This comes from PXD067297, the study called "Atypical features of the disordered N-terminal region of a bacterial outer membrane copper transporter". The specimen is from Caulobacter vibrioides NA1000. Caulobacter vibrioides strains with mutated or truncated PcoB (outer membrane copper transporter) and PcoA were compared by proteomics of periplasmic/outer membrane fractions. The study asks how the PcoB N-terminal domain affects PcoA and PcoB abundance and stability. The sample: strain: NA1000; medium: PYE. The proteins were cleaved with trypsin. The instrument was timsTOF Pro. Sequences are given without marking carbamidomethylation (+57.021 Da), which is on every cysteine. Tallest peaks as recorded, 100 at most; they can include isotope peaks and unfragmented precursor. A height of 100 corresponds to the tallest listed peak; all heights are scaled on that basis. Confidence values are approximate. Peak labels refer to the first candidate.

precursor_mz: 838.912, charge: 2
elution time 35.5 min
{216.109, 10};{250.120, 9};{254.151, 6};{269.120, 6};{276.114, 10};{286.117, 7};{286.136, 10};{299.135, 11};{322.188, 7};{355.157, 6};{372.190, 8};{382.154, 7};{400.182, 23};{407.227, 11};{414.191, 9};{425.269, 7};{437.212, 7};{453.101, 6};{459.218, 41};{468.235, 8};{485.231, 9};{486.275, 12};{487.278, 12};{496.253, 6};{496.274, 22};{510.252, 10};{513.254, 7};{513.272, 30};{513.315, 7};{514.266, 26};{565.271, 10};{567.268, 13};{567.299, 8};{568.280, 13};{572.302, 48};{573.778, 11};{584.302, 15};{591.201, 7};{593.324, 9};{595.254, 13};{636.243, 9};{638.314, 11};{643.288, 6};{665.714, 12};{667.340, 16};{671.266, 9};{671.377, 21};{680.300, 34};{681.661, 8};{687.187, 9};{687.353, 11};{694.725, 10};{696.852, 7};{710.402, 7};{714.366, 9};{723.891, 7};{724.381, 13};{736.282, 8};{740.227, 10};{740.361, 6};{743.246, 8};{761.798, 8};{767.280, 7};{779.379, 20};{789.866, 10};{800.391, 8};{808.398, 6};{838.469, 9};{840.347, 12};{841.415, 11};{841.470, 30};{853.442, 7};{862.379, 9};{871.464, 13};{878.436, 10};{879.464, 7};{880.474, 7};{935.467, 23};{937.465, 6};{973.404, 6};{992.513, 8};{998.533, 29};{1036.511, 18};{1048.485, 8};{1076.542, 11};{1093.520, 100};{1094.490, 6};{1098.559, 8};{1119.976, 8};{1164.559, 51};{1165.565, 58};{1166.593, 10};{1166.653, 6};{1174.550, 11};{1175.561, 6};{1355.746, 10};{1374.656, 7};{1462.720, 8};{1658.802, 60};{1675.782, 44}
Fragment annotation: 286.136 -> b3 | 322.188 -> y2 | 372.190 -> a4 | 400.182 -> b4 | 437.212 -> y3 | 468.235 -> y8++ | 510.252 -> y9-NH3++ | 513.272 -> b5 | 565.271 -> y4 | 567.268 -> b6-NH3 | 573.778 -> y11-H2O++ | 584.302 -> b6 | 680.300 -> y5 | 687.353 -> y13-H2O++ | 779.379 -> y6 | 878.436 -> y7 | 935.467 -> y8 | 1036.511 -> y9 | 1093.520 -> y10 | 1164.559 -> y11 | 1165.565 -> y11 isotope | 1374.656 -> y13-NH3 | 1462.720 -> y14
Call: DVANIAGTGVVDQDFR, 99%
Modified residues: none | Molecular formula: C71H113N21O26 | Share of listed intensity explained: 35% | Cleavages seen: 13 of 15 | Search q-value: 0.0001 | Order not shown by the fragments: D1-V2, F15-R16